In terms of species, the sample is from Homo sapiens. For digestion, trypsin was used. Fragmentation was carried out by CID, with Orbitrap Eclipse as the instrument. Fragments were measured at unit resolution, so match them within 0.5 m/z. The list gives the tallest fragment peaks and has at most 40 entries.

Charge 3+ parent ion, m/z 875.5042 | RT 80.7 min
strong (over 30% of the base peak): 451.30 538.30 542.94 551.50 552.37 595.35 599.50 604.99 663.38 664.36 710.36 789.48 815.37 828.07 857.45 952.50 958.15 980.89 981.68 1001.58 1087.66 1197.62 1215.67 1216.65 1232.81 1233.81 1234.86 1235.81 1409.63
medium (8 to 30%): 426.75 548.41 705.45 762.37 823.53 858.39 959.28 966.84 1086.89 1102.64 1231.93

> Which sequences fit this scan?
[TMTpro]-ITGNVVITLPTSTAELDGSK[TMTpro], near certain

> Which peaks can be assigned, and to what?
y1 at 451.30, y2 at 538.30, y3 at 595.35, y4 at 710.36, y5 at 823.53, y6 at 952.50, y11 at 1409.63, y11++ at 705.45, y12++ at 762.37, b5 at 789.48, b7 at 1001.58, b8 at 1102.64, b9 at 1215.67, b16++ at 958.15, b19++ at 1087.66, b14-H2O++ at 828.07, a3 at 548.41, b9 M+1 at 1216.65

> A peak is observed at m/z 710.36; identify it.
At m/z 710.36: y4, corresponding to the last 4 residues (DGSK), charge 1+.

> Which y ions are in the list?
y1, y2, y3, y4, y5, y6, y11 and y12.

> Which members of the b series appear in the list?
b5, b7, b8, b9, b16 and b19.